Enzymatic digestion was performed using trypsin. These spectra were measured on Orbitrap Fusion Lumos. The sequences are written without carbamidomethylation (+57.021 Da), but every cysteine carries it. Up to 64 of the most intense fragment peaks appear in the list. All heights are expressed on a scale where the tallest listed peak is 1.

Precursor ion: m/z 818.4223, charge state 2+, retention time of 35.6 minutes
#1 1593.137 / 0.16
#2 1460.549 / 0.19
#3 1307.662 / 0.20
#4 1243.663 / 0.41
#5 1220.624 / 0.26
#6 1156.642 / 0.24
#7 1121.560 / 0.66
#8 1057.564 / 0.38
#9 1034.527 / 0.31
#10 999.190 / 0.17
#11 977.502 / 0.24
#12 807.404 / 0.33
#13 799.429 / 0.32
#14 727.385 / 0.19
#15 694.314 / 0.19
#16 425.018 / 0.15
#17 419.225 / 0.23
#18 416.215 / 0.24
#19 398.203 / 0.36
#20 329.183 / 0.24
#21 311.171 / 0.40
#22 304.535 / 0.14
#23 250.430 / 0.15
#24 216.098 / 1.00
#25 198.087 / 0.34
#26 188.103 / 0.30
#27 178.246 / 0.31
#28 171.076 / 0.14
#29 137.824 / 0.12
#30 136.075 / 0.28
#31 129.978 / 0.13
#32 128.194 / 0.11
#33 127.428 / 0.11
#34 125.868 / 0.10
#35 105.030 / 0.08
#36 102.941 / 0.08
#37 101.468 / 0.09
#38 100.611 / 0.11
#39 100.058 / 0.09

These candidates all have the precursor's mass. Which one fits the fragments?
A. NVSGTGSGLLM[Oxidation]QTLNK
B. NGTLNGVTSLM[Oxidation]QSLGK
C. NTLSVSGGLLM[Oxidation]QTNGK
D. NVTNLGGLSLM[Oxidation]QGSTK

Answer C: NTLSVSGGLLM[Oxidation]QTNGK.

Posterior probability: 99%
Peak annotations: 419.225 = y4; 694.314 = y6 +M[Oxidation]Q; 807.404 = y7 +L; 977.502 = y9 +GL; 1034.527 = y10 +G; 1121.560 = y11 +S; 1220.624 = y12 +V; 1307.662 = y13 +S; 216.098 = b2 +NT; 329.183 = b3 +L; 416.215 = b4 +S; 1057.564 = y11-64; 1243.663 = y13-64; 198.087 = b2-18; 311.171 = b3-18; 398.203 = b4-18; 188.103 = a2